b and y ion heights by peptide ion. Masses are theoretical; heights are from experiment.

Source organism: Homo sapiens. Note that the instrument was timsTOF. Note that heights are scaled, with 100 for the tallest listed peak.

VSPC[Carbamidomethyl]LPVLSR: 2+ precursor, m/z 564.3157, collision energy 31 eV
375.24/21% = y3 | 444.19/27% = b4 | 474.30/24% = y4 | 557.28/18% = b5 | 571.36/100% = y5 | 684.44/47% = y6 | 844.47/29% = y7 | 941.52/59% = y8 |
1028.56/9% = y9

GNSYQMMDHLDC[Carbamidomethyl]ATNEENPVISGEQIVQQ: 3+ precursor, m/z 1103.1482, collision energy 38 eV
275.14/62% = y2 | 374.20/88% = y3 | 422.17/54% = b4 | 487.29/41% = y4 | 615.35/34% = y5 | 726.77/56% = b12++ | 762.29/100% = b13++ | 801.41/62% = y7 |
869.83/34% = b15++ | 888.44/52% = y8 | 998.88/34% = b17++ | 1001.53/21% = y9 | 1055.90/59% = b18++ | 1064.39/20% = b9 | 1104.42/36% = b19++ | 1153.96/43% = b20++ |
1197.65/27% = y11 | 1210.50/47% = b21++ | 1254.02/44% = b22++ | 1292.50/21% = b11 | 1314.09/41% = y23++ | 1347.05/44% = b24++ | 1411.08/72% = b25++ | 1467.62/32% = b26++ |
1517.15/56% = b27++ | 1581.18/30% = b28++ | 1683.82/21% = y15

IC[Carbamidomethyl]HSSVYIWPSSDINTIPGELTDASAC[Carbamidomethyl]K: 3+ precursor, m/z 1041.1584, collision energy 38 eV
378.18/37% = y3 | 573.77/54% = b9++ | 574.77/67% = y11++ | 631.31/32% = y12++ | 684.31/49% = b6 | 766.85/65% = b13++ | 823.39/54% = b14++ | 847.38/30% = b7 |
930.93/100% = b16++ | 960.46/25% = b8 | 987.47/54% = b17++ | 988.47/68% = y19++ | 994.45/37% = y9 | 1051.47/22% = y10 | 1146.54/24% = b9 | 1148.53/82% = y11 |
1219.58/48% = y22++ | 1261.61/43% = y12 | 1362.66/47% = y13

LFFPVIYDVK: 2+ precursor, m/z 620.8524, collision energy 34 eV
246.18/21% = y2 | 261.16/16% = b2 | 361.21/19% = y3 | 408.23/11% = b3 | 505.28/12% = b4 | 524.27/27% = y4 | 604.35/6% = b5 | 637.36/29% = y5 |
736.42/6% = y6 | 833.48/100% = y7 | 980.55/44% = y8 | 1127.61/16% = y9

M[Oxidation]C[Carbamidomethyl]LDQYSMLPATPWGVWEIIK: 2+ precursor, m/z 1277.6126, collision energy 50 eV
502.32/61% = y4 | 664.24/100% = b5 | 688.40/93% = y5 | 1158.46/76% = b9 | 1228.67/30% = y10 | 1396.76/34% = y12

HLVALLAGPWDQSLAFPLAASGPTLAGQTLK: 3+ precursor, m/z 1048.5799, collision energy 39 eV
361.24/67% = y3 | 534.34/43% = b5 | 536.80/48% = y11++ | 712.91/54% = y15++ | 860.46/60% = b16++ | 985.57/100% = y10 | 1036.57/30% = b20++ | 1072.60/35% = y11 |
1080.09/72% = b21++ | 1143.64/43% = y12 | 1207.65/46% = b24++ | 1327.76/46% = y14 | 1424.81/42% = y15

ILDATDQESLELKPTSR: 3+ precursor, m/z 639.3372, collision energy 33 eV
227.18/56% = b2 | 342.20/53% = b3 | 460.25/34% = y4 | 580.32/100% = y10++ | 588.35/37% = y5 | 644.35/70% = y11++ | 701.43/79% = y6 | 701.86/59% = y12++ |
752.39/54% = y13++ | 777.41/23% = b14++ | 787.90/55% = y14++ | 830.47/63% = y7 | 845.42/71% = y15++ | 871.45/25% = b16++ | 901.96/49% = y16++ | 943.56/35% = y8 |
1030.59/50% = y9

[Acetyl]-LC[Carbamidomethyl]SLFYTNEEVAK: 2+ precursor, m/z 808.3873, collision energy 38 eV
218.15/46% = y2 | 316.13/48% = b2 | 317.22/100% = y3 | 403.16/93% = b3 | 446.26/79% = y4 | 516.25/72% = b4 | 575.30/54% = y5 | 663.32/21% = b5 |
689.35/39% = y6 | 790.39/23% = y7 | 826.38/44% = b6 | 953.46/34% = y8 | 1041.47/23% = b8 | 1100.53/35% = y9 | 1170.51/46% = b9 | 1213.61/28% = y10 |
1300.64/20% = y11

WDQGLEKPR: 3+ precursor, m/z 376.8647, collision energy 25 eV
272.17/60% = y2 | 400.27/73% = y3 | 471.75/93% = y8++ | 487.19/71% = b4 | 529.31/100% = y4 | 642.39/39% = y5 | 699.41/80% = y6 | 827.47/32% = y7

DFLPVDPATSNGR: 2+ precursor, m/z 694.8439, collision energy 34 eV
263.10/44% = b2 | 376.19/87% = b3 | 433.22/52% = y4 | 473.24/83% = b4 | 534.26/57% = y5 | 702.35/100% = y7 | 817.38/50% = y8 | 916.45/38% = y9 |
1013.50/67% = y10 | 1126.59/27% = y11

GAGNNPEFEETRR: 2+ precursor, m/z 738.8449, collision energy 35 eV
331.22/90% = y2 | 414.17/54% = b5 | 561.31/100% = y4 | 640.27/46% = b7 | 690.35/51% = y5 | 837.42/26% = y6 | 1063.52/51% = y8 | 1302.57/28% = b12